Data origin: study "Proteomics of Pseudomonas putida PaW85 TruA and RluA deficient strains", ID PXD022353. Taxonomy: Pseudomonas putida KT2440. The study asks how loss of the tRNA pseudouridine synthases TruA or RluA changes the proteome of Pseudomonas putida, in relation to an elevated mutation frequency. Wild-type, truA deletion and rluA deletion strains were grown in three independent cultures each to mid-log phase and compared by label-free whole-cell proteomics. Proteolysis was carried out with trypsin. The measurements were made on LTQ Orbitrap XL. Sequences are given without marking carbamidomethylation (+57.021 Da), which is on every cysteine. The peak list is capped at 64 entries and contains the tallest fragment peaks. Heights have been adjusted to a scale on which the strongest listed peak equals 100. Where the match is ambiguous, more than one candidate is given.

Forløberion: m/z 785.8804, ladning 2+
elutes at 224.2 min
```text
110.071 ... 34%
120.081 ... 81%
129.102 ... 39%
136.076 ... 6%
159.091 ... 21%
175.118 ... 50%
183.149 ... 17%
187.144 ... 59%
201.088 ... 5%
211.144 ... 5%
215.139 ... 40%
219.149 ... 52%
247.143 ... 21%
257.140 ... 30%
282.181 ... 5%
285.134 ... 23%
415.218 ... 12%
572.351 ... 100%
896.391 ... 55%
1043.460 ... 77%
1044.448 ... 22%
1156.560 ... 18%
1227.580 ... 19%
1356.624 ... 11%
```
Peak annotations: [(120.081, "imm(F)"), (175.118, "y1"), (187.144, "a2"), (201.088, "int EA"), (215.139, "b2"), (415.218, "b4"), (896.391, "y7"), (1043.460, "y8"), (1227.580, "y10"), (1356.624, "y11")]
Top candidate: TLEALFGCDLFER (prob. 99%)
Modifications: only the fixed ones
Monoisotopic mass: 1569.7497 Da
Backbone bonds with an ion: 6 of 12
Organism: Pseudomonas putida
Residues the ladder does not order: T1-L2, G7-E12